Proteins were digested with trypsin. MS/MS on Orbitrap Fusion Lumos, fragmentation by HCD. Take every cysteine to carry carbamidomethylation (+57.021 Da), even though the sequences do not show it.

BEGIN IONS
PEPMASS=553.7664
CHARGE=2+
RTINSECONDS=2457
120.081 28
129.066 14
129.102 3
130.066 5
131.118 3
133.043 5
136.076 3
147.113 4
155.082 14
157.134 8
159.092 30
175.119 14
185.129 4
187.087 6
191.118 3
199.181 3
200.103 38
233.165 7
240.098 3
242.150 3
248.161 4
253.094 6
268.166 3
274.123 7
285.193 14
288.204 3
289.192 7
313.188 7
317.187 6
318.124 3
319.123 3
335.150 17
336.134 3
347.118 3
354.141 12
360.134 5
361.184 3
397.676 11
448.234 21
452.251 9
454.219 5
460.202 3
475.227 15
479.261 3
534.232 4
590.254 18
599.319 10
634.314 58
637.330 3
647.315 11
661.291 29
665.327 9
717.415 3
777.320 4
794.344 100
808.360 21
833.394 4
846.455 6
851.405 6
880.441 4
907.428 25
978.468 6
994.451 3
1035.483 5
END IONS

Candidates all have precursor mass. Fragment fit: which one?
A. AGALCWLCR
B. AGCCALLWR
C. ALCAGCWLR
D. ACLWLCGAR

Answer: A, AGALCWLCR. Matched b and y ions per candidate: 13 for A, 4 for B, 5 for C and 2 for D.

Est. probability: 99%
Fragment assignments: b2 (129.066), imm. C(cam) (133.043), AL-28 internal (157.134), imm. W (159.092), y1 (175.119), AL internal (185.129), b3 (200.103), GAL internal (242.150), LC internal (274.123), a4 (285.193), b4 (313.188), y2-17 (318.124), CW-28 internal (319.123), y2 (335.150), CW internal (347.118), y5^2 (397.676), y3 (448.234), y6^2 (454.219), LCW internal (460.202), y4 (634.314), y5-17 (777.320), y5 (794.344), y6 (907.428), y7 (978.468), y8 (1035.483)
Likely co-fragmented peptide: DHTPTLWFADNGER, 3+, precursor 553.59. Ions: b2 (253.094), b3 (354.141), y3 (361.184), y4 (475.227), y5 (590.254), y6 (661.291), b6 (665.327), y7 (808.360), b7 (851.405)